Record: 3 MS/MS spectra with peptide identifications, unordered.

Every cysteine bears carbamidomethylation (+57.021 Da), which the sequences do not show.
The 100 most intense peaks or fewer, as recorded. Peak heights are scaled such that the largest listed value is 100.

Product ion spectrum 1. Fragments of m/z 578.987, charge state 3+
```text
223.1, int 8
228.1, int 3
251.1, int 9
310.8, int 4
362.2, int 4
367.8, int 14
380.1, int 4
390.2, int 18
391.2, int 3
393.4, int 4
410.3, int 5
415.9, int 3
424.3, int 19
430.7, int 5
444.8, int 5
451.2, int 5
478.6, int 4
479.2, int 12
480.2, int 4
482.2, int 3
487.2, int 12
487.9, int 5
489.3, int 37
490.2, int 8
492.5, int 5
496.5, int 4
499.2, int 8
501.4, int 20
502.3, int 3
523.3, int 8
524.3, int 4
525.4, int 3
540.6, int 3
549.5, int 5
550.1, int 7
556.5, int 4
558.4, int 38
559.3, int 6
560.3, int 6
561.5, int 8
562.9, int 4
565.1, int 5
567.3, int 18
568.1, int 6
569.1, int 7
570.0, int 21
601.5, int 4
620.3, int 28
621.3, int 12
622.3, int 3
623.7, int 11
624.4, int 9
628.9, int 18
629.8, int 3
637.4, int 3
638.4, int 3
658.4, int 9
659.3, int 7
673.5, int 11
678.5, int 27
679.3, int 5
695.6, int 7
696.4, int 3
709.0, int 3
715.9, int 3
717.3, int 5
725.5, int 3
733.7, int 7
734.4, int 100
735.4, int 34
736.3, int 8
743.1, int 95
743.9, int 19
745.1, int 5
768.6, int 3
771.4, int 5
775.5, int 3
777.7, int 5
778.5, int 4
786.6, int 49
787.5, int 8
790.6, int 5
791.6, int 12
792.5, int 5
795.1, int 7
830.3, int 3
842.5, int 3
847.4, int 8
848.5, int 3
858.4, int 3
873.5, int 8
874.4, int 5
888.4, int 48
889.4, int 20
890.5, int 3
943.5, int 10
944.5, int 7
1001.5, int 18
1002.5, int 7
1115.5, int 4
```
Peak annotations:
  390.2 y(4)
  489.3 y(5) +V
  620.3 y(6) +M
  734.4 y(7) +N
  367.8 y(7)(2+)
  847.4 y(8) +I
  424.3 y(8)(2+)
  628.9 y(12)(2+)
  678.5 y(13)(2+) +V
  743.1 y(14)(2+) +E
  786.6 y(15)(2+) +S
  251.1 b(2) +YS
  380.1 b(3) +E
  479.2 b(4) +V
  775.5 b(7) +KPA
  888.4 b(8) +L
  1001.5 b(9) +I
  501.4 b(9)(2+)
  1115.5 b(10) +N
  558.4 b(10)(2+)
  623.7 b(11)(2+) +M
  673.5 b(12)(2+) +V
  717.3 y(7)-17
  943.5 y(9)-17
  362.2 b(3)-18
  223.1 a(2)
  391.2 y(4) iso1
  480.2 b(4) iso1
  490.2 y(5) iso1
  621.3 y(6) iso1
  735.4 y(7) iso1
  848.5 y(8) iso1
  889.4 b(8) iso1
  944.5 y(9)-17 iso1
  1002.5 b(9) iso1
Peptide: YSEVKPALINMVTAAK
Reliability: 99%
PTMs: none | Matched intensity: 66% | Protein match: 5-methyltetrahydropteroyltriglutamate--homocysteine S-methyltransferase (KP509_12G086700, A0A8T2TNS2)

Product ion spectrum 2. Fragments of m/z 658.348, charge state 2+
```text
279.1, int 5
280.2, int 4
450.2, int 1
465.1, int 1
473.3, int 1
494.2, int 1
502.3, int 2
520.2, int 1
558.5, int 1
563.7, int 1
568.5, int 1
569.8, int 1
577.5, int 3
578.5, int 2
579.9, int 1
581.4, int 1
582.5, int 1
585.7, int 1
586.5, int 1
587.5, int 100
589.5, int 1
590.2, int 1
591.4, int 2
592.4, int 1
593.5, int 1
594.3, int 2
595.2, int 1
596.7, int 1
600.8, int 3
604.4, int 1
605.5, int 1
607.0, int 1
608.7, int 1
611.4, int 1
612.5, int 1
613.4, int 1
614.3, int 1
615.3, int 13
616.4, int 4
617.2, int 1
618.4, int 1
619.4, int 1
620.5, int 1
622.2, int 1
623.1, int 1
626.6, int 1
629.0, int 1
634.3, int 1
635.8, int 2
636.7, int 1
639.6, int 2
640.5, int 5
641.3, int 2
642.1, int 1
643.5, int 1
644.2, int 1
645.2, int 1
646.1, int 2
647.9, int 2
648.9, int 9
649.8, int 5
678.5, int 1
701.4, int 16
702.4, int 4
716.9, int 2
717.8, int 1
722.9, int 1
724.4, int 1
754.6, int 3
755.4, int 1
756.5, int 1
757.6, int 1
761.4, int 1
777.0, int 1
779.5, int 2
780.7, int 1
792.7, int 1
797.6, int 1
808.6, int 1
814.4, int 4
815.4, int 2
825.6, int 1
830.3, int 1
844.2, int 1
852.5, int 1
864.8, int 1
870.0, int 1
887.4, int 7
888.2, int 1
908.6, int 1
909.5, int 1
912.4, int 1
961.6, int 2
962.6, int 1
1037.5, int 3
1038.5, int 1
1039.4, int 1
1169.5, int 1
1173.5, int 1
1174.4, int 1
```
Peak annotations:
  701.4 y(6)
  814.4 y(7) +L
  587.5 y(10)(2+) +PDF
  615.3 b(6)
  648.9 p-18(2+)
  616.4 b(6) iso1
  702.4 y(6) iso1
  815.4 y(7) iso1
Peptide: AAPDFLPSLQEK
Reliability: 99%
PTMs: none | Matched intensity: 54% | Protein match: shikimate dehydrogenase (NADP(+)) (KP509_02G050600, A0A8T2VDG0)

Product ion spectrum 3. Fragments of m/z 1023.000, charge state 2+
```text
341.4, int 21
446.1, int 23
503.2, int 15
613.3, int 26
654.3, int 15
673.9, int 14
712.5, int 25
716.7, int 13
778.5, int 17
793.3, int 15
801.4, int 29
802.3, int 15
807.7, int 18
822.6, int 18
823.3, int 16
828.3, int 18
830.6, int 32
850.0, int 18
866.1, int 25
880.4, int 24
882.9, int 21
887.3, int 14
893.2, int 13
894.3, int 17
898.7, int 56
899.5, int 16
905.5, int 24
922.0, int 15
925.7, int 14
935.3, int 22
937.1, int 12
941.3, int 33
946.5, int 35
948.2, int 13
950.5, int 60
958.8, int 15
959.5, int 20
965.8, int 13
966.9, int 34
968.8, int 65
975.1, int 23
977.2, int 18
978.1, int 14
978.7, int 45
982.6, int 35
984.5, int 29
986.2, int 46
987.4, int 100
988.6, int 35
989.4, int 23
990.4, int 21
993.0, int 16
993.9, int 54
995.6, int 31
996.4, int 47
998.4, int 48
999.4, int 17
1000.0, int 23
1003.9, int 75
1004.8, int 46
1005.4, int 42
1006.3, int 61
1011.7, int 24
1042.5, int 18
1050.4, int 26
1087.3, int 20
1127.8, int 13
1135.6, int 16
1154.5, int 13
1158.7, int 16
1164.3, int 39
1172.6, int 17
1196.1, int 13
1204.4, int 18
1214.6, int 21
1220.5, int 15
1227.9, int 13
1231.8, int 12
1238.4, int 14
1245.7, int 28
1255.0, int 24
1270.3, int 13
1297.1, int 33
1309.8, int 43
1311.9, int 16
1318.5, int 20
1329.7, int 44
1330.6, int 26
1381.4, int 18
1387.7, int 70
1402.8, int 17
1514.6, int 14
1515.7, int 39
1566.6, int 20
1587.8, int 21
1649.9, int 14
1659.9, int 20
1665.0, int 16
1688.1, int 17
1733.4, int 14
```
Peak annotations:
  341.4 y(3) +PPK
  613.3 y(6) +NTG
  712.5 y(7) +V
  987.4 y(9) +FQ
  1214.6 y(11) +NI
  1329.7 y(12) +D
  1514.6 y(14) +NA
  801.4 y(15)(2+) +S
  503.2 a(6)
  1330.6 y(12) iso1
Peptide: GVETGSNADNIFQVNTGPPK
Reliability: 90%
PTMs: none | Matched intensity: 12% | Protein match: Uncharacterized protein (KP509_33G040800, A0A8T2QNB9)

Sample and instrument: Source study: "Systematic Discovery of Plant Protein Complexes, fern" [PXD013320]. The sample analysed here came from Ceratopteris richardii. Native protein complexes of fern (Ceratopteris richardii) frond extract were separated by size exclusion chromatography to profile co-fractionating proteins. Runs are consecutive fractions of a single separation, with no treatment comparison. Digestion: trypsin. Spectrometer: Orbitrap Fusion. MS2 resolution: low (0.5 m/z tolerance).